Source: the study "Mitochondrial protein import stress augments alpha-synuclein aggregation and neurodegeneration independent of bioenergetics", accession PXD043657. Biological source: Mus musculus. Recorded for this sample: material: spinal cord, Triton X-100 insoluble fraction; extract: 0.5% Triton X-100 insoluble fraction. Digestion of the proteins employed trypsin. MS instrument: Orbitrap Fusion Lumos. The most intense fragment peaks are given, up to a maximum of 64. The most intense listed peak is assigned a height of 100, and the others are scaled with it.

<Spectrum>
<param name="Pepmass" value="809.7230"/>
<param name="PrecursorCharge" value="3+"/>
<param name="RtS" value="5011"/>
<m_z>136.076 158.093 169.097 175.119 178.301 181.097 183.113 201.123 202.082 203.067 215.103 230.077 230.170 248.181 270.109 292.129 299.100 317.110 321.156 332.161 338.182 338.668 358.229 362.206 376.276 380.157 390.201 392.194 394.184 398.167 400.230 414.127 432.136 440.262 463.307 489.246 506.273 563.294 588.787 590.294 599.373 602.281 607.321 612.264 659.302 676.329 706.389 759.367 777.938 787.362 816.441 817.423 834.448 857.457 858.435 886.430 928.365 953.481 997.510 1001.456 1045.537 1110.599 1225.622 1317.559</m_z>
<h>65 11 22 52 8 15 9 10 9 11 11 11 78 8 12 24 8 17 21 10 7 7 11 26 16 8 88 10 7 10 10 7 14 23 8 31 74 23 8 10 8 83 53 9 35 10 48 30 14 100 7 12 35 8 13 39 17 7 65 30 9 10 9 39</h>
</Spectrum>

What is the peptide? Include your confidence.
(+229.16)-C(+57.02)PN(+0.98)GQVDSNDIYQVTPAYR
Confidence: 0.98

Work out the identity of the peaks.
b5 = 787.36, b1 = 390.20, b3 = 602.28, tag ion = 230.17, y4 = 506.27, imm. Y = 136.08, y8 = 997.51, y5 = 607.32, y1 = 175.12, y6 = 706.39, b6 = 886.43, b10 = 1317.56, y7 = 834.45, b4 = 659.30, y4-NH3 = 489.25, a5 = 759.37, b7 = 1001.46, a1 = 362.21, internal-YQ = 292.13, internal-PA = 169.10, y2-NH3 = 321.16, internal-DSN = 317.11, internal-DSND = 432.14, a6 = 858.44, internal-PN(+0.98)G = 270.11, y7-NH3 = 817.42, internal-ND = 230.08, y1-NH3 = 158.09, internal-VD = 215.10, internal-DS = 203.07, internal-PAY = 332.16, internal-PN(+0.98)GQ = 398.17, y3-NH3 = 392.19, internal-VT = 201.12, y9 = 1110.60, y5-NH3 = 590.29, internal-SN = 202.08, internal-VT-H2O = 183.11, internal-PN(+0.98)GQVD = 612.26, y10 = 1225.62, internal-DSN-H2O = 299.10, y2 = 338.18, y7-H2O = 816.44

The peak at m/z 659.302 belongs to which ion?
The peak at m/z 659.302 belongs to b4, i.e. the first 4 residues (CPNG), charge 1+.